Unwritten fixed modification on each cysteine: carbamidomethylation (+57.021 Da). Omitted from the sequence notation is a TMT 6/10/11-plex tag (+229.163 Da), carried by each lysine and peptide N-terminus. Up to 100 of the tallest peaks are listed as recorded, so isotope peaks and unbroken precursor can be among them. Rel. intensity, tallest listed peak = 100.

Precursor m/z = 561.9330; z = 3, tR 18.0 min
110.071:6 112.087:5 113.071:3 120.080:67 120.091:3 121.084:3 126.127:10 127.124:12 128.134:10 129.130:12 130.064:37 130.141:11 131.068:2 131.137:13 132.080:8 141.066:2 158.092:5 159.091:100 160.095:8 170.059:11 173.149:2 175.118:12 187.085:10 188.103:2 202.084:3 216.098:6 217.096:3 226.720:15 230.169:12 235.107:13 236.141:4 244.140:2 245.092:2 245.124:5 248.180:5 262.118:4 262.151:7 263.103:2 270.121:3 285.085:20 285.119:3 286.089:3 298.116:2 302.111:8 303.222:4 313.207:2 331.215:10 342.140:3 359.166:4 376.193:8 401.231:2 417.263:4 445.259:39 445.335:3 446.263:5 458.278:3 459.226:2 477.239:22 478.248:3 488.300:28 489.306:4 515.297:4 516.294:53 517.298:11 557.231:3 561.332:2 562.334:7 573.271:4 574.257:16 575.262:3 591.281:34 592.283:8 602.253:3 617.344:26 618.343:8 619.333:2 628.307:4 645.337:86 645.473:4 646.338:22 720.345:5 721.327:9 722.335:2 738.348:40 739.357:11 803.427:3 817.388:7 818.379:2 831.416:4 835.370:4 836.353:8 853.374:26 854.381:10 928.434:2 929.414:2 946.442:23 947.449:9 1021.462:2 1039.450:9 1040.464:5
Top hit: TNAEWDFNTNSR (near certain)
Modifications: only the fixed ones | Chemical formula: C69[13C]4H107N20[15N]O25 | Theoretical neutral mass: 1682.7852 Da | Precursor mass error: -4.7 ppm | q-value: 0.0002 | Measured neutral mass: 1682.777 Da | Residues whose order the peaks leave open: none
Peak identities:
mz,ion
112.087,imm. R-17
120.080,imm. F
121.084,imm. F+i
126.127,tag reporter
127.124,tag reporter
128.134,tag reporter
129.130,tag reporter
130.141,tag reporter
131.137,tag reporter
158.092,y1-17
159.091,imm. W
160.095,imm. W+i
175.118,y1
188.103,int. NT-28
202.084,int. NS
216.098,int. NT
230.169,intact tag
235.107,int. DF-28
244.140,y2-18
245.124,y2-17
262.118,int. FN
262.151,y2
263.103,int. DF
302.111,int. WD
303.222,a1
331.215,b1
359.166,y3-17
376.193,y3
417.263,a2
445.259,b2
446.263,b2+i
459.226,y4-18
477.239,y4
478.248,y4+i
488.300,a3
489.306,a3+i
516.294,b3
517.298,b3+i
573.271,y5-18
574.257,y5-17
575.262,y5-17+i
591.281,y5
592.283,y5+i
617.344,a4
618.343,a4+i
628.307,b4-17
645.337,b4
646.338,b4+i
720.345,y6-18
721.327,y6-17
722.335,y6-17+i
738.348,y6
739.357,y6+i
803.427,a5
831.416,b5
835.370,y7-18
836.353,y7-17
853.374,y7
854.381,y7+i
928.434,b6-18
929.414,b6-17
946.442,b6
947.449,b6+i
1039.450,y8
1040.464,y8+i

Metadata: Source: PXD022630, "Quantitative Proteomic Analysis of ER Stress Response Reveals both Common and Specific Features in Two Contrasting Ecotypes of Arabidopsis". This one is from Arabidopsis thaliana. Proteolysis: trypsin. Acquisition details: instrument Q Exactive, fragmentation HCD.